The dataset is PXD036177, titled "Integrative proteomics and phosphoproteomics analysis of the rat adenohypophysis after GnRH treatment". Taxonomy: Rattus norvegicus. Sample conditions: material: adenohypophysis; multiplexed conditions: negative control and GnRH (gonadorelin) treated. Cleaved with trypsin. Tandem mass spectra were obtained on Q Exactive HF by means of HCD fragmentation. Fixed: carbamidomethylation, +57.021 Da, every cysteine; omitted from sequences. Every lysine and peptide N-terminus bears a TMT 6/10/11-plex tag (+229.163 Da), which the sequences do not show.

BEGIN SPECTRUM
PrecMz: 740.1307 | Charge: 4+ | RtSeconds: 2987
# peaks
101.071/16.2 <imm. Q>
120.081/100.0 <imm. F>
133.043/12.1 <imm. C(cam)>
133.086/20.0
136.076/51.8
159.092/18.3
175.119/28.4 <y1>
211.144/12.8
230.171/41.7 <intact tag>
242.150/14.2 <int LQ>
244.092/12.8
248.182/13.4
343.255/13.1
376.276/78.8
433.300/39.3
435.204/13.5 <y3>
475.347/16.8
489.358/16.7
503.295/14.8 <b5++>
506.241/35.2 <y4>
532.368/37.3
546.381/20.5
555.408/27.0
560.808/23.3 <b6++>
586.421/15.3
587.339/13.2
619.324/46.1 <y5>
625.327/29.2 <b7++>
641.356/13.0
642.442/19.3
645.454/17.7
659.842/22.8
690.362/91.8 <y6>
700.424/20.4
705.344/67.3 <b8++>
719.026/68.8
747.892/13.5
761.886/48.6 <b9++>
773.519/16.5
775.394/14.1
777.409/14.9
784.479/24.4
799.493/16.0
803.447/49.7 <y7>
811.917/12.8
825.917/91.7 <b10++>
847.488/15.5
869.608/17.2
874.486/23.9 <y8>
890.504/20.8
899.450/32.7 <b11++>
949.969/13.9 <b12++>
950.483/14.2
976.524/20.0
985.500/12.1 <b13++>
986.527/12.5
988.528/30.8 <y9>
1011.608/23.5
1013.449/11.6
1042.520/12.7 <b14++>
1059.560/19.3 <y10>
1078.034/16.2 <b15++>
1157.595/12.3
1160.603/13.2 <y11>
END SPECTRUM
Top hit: EGMTKDECLQFTANALALAMER
Chance of being right: 0.99
Lower-ranked matches: none close
PTMs: only the fixed ones; Intensity explained: 52%; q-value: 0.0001; Observed mass: 2956.494 Da